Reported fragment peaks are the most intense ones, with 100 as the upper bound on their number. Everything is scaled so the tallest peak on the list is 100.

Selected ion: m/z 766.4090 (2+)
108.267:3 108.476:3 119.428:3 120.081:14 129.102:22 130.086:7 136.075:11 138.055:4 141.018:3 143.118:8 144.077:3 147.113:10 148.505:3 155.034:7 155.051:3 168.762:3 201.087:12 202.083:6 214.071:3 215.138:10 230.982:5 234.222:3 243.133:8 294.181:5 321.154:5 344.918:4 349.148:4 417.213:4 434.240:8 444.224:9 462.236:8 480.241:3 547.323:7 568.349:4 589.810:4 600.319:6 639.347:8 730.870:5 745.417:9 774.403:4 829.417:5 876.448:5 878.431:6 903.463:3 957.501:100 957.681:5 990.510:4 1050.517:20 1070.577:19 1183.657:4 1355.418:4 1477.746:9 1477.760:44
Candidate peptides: {"GGSFLLPDAEEIRK": "90%"}
Explained intensity: 47%
Cleavages seen: 6 of 13
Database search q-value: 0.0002
Neutral mass: 1530.803 Da
Residues the ladder does not order: G1-S3, P7-D8, A9-R13
Annotated peaks: 957.501: y_8 | 129.102: y_1-H2O | 1070.577: y_9 | 120.081: Imm-F | 147.113: y_1 | 444.224: b_5-H2O | 745.417: y_6 | 462.236: b_5 | 434.240: a_5 | 130.086: y_1-NH3 | 202.083: b_3 | 321.154: a_4 | 349.148: b_4 | 1183.657: y_10

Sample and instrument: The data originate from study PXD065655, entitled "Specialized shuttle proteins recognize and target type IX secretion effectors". The sample derives from Flavobacterium johnsoniae. Conditions of this sample: strain: CJ1827 (streptomycin-resistant derivative of ATCC 17061); material: cell lysate; medium: Casitone Yeast Extract (CYE); extract: anti-GFP co-immunoprecipitation after DSSO cross-linking. The proteins had been digested by trypsin. Tandem mass spectra were obtained on Q Exactive Plus. Charge deconvolution was applied to those fragments whose charge was readable.